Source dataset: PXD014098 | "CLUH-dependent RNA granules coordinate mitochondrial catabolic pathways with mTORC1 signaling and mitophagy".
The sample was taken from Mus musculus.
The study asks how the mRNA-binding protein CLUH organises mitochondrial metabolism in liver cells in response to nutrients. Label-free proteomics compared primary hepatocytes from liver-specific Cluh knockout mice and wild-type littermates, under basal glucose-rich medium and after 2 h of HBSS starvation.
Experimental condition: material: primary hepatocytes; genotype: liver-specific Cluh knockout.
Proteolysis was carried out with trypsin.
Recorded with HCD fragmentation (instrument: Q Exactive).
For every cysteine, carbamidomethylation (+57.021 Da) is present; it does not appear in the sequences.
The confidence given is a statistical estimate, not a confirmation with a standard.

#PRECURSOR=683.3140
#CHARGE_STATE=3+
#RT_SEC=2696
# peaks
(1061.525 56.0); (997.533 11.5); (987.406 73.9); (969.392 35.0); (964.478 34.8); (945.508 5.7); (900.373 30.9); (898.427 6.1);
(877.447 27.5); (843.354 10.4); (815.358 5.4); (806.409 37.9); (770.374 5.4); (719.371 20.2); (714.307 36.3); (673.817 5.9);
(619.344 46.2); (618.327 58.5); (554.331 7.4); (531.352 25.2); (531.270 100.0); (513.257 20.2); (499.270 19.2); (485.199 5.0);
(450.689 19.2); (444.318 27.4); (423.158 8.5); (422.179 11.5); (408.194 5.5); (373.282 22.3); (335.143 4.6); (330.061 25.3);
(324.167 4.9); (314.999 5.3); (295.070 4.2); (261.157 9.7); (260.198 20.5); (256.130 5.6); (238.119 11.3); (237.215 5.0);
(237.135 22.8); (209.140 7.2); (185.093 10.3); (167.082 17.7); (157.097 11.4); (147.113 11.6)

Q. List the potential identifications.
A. HVSTSSDEGSPSASTPM(+15.99)INK
Est. probability: 0.99

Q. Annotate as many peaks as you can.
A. 147.113 y1, 157.097 internal SP-28, 167.082 internal SP-18, 185.093 internal SP, 209.140 a2, 237.135 b2, 238.119 internal PSA-18, 256.130 internal PSA, 261.157 y2, 324.167 b3, 422.179 b8^2, 450.689 b9^2, 485.199 b10-18^2, 499.270 y10-64^2, 531.270 y10^2, 554.331 y5-64, 618.327 y5, 714.307 b7, 719.371 y6, 806.409 y7, 815.358 a8, 843.354 b8, 877.447 y8, 900.373 b9, 964.478 y9, 969.392 b10-18, 987.406 b10, 997.533 y10-64, 1061.525 y10

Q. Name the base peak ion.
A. The peak at m/z 531.270 comes from y10^2, that is, the last 10 residues (PSASTPMINK), charge 2+.